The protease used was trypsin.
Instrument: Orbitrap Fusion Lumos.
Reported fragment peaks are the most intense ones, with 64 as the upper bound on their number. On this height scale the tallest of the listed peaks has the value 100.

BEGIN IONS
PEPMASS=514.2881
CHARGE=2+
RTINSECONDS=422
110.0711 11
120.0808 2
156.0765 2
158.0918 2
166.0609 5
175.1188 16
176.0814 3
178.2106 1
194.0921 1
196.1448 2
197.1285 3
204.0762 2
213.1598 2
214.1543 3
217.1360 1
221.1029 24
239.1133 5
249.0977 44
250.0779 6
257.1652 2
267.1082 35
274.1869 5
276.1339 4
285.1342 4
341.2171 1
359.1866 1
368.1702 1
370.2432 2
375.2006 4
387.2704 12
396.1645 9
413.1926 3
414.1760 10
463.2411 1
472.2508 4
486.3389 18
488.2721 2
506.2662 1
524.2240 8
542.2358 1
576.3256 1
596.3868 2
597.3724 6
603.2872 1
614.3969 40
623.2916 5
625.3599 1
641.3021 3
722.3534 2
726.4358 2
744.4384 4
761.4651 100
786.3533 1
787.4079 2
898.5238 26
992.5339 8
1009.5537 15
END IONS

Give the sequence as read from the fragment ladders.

For the precursor at m/z 514.2881 in charge state 2+, the neutral mass is 1026.562 Da.

The y series goes from the C-terminus, and its starting value is water plus a proton (19.018):
y1 175.1188: +156.1010 = R
y2 274.1869: +99.0681 = V
y3 387.2704: +113.0835 = L/I
y4 486.3389: +99.0685 = V
y5 614.3969: +128.0580 = Q
y6 761.4651: +147.0682 = F
y7 898.5238: +137.0587 = H
Gap between the last y ion and the whole peptide (MH+): 129.05 = E

In the b series, reading runs from the N-terminus and begins at a proton (1.007):
b2 267.1082: +266.1009 = a gap consistent with E + H
b3 414.1760: +147.0678 = F
b4 542.2358: +128.0598 = Q
b5 641.3021: +99.0663 = V
Beyond the last b ion, up to the whole peptide (MH+, less water): 368.26 = a gap, not read here

Assigned peptide EHFQVLVR, theoretical mass 1026.561 Da. The steps do not tell L from I, so the letters chosen there are not shown by the ladders.

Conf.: 0.99
Annotated peaks: 110.0711 H immonium; 120.0808 F immonium; 158.0918 y1-NH3+; 175.1188 y1+; 213.1598 int. VL; 239.1133 a2+; 249.0977 b2-H2O+; 267.1082 b2+; 274.1869 y2+; 276.1339 int. FQ; 285.1342 int. HF; 341.2171 int. QVL; 370.2432 y3-NH3+; 375.2006 int. FQV; 387.2704 y3+; 396.1645 b3-H2O+; 413.1926 int. HFQ; 414.1760 b3+; 486.3389 y4+; 524.2240 b4-H2O+; 542.2358 b4+; 597.3724 y5-NH3+; 614.3969 y5+; 623.2916 b5-H2O+; 641.3021 b5+; 744.4384 y6-NH3+; 761.4651 y6+; 898.5238 y7+